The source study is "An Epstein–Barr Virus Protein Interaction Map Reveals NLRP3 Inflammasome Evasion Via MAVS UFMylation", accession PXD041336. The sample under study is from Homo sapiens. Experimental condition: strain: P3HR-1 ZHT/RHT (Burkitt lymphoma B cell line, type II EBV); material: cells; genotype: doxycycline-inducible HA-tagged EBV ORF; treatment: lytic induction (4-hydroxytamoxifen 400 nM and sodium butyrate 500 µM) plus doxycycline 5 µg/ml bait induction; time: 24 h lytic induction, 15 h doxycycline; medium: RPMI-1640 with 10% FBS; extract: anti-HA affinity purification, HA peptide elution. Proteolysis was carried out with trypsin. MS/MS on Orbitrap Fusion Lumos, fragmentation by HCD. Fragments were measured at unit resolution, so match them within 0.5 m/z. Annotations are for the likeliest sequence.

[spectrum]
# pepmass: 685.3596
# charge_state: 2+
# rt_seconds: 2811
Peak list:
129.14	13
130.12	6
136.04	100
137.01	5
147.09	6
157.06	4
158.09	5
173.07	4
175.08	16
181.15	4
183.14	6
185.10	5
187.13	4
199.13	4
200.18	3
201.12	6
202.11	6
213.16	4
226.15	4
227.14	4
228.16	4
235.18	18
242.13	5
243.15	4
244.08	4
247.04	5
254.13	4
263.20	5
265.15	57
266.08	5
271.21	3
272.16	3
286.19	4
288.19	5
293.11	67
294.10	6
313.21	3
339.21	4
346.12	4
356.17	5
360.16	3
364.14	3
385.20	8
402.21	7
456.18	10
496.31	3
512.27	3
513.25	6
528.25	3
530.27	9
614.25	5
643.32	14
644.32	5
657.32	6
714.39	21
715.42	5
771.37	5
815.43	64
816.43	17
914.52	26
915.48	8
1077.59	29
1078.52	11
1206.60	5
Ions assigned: [(175.08, "y1 +R"), (288.19, "y2 +L"), (402.21, "y3 +N"), (530.27, "y4 +Q"), (643.32, "y5 +L"), (714.39, "y6 +A"), (815.43, "y7 +T"), (914.52, "y8 +V"), (1077.59, "y9 +Y"), (1206.60, "y10 +E"), (293.11, "b2 +YE"), (456.18, "b3 +Y"), (157.06, "y1-H2O"), (158.09, "y1-NH3"), (271.21, "y2-NH3"), (385.20, "y3-NH3"), (512.27, "y4-H2O"), (513.25, "y4-NH3"), (265.15, "a2"), (644.32, "y5 isotope"), (715.42, "y6 isotope"), (816.43, "y7 isotope"), (915.48, "y8 isotope"), (1078.52, "y9 isotope")]
Matches: {"YEYVTALQNLR": "firm, 99%"}
Mods: none | Calculated monoisotopic mass: 1368.7038 Da | Mass error: +0.6 ppm | Explained intensity: 58% | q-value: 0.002 | Taxon: Bos taurus | Precursor neutral mass: 1368.705 Da | Order not fixed by the main ion series: none